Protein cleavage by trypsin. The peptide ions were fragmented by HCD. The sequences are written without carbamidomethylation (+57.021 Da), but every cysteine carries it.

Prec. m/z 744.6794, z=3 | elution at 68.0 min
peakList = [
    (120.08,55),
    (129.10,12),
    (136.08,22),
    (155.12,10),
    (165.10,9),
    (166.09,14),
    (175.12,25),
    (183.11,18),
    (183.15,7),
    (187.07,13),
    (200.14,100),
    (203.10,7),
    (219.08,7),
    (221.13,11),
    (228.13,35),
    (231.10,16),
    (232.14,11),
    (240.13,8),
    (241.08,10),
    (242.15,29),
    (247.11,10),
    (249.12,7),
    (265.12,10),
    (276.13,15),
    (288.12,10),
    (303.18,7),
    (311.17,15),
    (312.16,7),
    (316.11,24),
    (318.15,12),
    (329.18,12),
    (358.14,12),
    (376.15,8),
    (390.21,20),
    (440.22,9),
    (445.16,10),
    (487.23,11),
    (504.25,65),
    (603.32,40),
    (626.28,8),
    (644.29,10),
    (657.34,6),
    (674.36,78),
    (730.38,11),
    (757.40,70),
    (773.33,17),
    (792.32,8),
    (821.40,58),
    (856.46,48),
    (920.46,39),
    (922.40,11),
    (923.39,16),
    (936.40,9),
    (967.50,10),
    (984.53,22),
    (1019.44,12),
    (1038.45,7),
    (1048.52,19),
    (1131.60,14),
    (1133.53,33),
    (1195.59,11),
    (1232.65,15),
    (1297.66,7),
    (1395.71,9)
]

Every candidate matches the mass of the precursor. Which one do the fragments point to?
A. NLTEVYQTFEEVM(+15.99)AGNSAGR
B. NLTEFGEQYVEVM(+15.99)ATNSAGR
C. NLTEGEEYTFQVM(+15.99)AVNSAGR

Answer: C
Ion types: b and y; matched: 7 for A, 7 for B and 16 for C.

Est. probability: 99%
Annotated peaks:
120.08 imm. F
136.08 imm. Y
175.12 y1
187.07 int. EG
200.14 a2
203.10 int. TE-CO
219.08 int. M(+15.99)A
221.13 int. TF-CO
228.13 b2
231.10 int. TE
232.14 y2
247.11 int. VM(+15.99)
249.12 int. TF
265.12 int. YT
276.13 int. FQ
288.12 int. TEG
303.18 y3
311.17 b3-H2O
312.16 b3-NH3
316.11 int. EGE
318.15 int. VM(+15.99)A
329.18 b3
390.21 y4
440.22 b4-H2O
445.16 int. EGEE
487.23 y5-NH3
504.25 y5
603.32 y6
626.28 b6-H2O
644.29 b6
657.34 y7-NH3
674.36 y7
757.40 y8-CH4SO
773.33 b7
821.40 y8
856.46 y9-CH4SO
920.46 y9
936.40 b8
984.53 y10-CH4SO
1019.44 b9-H2O
1048.52 y10
1131.60 y11-CH4SO
1195.59 y11
1232.65 y12-CH4SO
1395.71 y13-CH4SO